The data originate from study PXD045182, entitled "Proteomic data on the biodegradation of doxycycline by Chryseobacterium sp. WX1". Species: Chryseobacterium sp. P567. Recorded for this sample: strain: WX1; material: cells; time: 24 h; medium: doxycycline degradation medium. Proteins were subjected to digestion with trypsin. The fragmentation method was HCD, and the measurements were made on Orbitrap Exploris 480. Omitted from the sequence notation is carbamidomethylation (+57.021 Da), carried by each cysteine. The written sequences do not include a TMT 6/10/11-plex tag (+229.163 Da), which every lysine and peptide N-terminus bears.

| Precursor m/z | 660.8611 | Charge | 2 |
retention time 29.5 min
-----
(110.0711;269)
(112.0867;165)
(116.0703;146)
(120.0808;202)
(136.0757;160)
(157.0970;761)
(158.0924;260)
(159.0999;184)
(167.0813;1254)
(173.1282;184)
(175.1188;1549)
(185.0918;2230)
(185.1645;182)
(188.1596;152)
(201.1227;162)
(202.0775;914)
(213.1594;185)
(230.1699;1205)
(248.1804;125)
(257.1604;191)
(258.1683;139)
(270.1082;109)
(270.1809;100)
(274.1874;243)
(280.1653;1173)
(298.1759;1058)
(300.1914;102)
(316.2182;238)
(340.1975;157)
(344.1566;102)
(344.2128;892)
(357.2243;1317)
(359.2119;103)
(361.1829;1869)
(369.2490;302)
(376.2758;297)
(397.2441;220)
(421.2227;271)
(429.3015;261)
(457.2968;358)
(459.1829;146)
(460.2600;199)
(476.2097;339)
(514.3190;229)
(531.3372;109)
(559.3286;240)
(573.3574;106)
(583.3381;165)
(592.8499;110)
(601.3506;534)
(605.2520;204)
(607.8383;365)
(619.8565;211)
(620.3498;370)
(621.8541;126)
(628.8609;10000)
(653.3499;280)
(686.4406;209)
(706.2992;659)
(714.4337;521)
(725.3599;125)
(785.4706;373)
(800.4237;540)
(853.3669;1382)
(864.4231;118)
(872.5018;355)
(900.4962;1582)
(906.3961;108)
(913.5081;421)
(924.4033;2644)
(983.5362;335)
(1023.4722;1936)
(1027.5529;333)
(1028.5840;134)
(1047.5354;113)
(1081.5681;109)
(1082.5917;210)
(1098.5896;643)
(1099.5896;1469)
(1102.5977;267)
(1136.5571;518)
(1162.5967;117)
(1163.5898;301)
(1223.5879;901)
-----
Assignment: NLGSIADM(ox)VR, probability 99%
PTMs: oxidation on M8
Share of listed intensity explained: 45%
Backbone bonds with an ion: 9 of 9
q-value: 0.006
Neutral mass: 1319.708 Da
Assigned peaks: 628.86: prec-CH4SO²⁺, 900.50: b_7, 175.12: y_1, 357.22: y_3-CH4SO, 230.17: intact tag, 344.21: b_1, 800.42: y_8-CH4SO, 601.35: b_4, 714.43: b_5, 913.51: y_9-CH4SO, 785.47: b_6, 457.30: b_2, 872.50: a_7, 983.54: b_8-CH4SO, 421.22: y_3, 429.30: a_2, 158.09: y_1-NH3, 274.19: y_2, 316.22: a_1, 514.32: b_3, 686.44: a_5, 257.16: y_2-NH3, 583.34: b_4-H2O, 112.09: imm. R-NH3, 864.42: y_8, 1047.54: b_8, 573.36: a_4